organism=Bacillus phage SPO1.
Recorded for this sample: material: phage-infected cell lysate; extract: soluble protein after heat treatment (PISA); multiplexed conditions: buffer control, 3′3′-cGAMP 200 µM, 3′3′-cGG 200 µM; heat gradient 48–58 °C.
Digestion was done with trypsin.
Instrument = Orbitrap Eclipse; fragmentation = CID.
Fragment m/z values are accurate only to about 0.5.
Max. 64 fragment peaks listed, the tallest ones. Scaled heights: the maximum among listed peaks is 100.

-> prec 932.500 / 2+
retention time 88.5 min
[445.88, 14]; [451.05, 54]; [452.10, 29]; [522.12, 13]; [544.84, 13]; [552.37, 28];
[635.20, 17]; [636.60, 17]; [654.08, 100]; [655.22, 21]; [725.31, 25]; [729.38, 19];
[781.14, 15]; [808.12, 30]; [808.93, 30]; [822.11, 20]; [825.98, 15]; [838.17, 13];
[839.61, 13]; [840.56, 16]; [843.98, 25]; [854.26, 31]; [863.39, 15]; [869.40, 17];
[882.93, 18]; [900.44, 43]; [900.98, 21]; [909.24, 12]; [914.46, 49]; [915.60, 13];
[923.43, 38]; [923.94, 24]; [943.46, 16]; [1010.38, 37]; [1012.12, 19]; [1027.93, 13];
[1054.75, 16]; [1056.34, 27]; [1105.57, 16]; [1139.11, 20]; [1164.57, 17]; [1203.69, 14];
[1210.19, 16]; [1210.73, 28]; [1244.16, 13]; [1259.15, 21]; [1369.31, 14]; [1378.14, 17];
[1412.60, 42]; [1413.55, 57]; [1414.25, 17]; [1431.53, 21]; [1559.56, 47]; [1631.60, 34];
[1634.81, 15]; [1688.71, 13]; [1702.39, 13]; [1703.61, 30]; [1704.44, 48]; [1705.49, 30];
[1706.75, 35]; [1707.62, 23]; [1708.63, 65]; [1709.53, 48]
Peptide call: (+304.21)-FSDAESNSGLTK(+304.21) - 98%
Mods: a TMTpro tag on the N-terminus and a TMTpro tag on K12; Theoretical neutral mass: 1862.9871 Da; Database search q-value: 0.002; Order not fixed by the main ion series: S2-D3, S6-L10
Annotation:
[445.88, 14] <?>; [451.05, 54] <y1>; [452.10, 29] <?>; [522.12, 13] <?>; [544.84, 13] <?>; [552.37, 28] <y2>;
[635.20, 17] <?>; [636.60, 17] <?>; [654.08, 100] <b3>; [655.22, 21] <b3 M+1>; [725.31, 25] <b4>; [729.38, 19] <?>;
[781.14, 15] <?>; [808.12, 30] <?>; [808.93, 30] <?>; [822.11, 20] <?>; [825.98, 15] <?>; [838.17, 13] <?>;
[839.61, 13] <?>; [840.56, 16] <?>; [843.98, 25] <?>; [854.26, 31] <b5>; [863.39, 15] <?>; [869.40, 17] <?>;
[882.93, 18] <?>; [900.44, 43] <?>; [900.98, 21] <?>; [909.24, 12] <?>; [914.46, 49] <?>; [915.60, 13] <?>;
[923.43, 38] <?>; [923.94, 24] <?>; [943.46, 16] <?>; [1010.38, 37] <y7>; [1012.12, 19] <?>; [1027.93, 13] <?>;
[1054.75, 16] <?>; [1056.34, 27] <?>; [1105.57, 16] <?>; [1139.11, 20] <?>; [1164.57, 17] <?>; [1203.69, 14] <?>;
[1210.19, 16] <?>; [1210.73, 28] <y9>; [1244.16, 13] <?>; [1259.15, 21] <?>; [1369.31, 14] <?>; [1378.14, 17] <?>;
[1412.60, 42] <y11>; [1413.55, 57] <b11>; [1414.25, 17] <?>; [1431.53, 21] <?>; [1559.56, 47] <?>; [1631.60, 34] <?>;
[1634.81, 15] <?>; [1688.71, 13] <?>; [1702.39, 13] <?>; [1703.61, 30] <?>; [1704.44, 48] <?>; [1705.49, 30] <?>;
[1706.75, 35] <?>; [1707.62, 23] <?>; [1708.63, 65] <?>; [1709.53, 48] <?>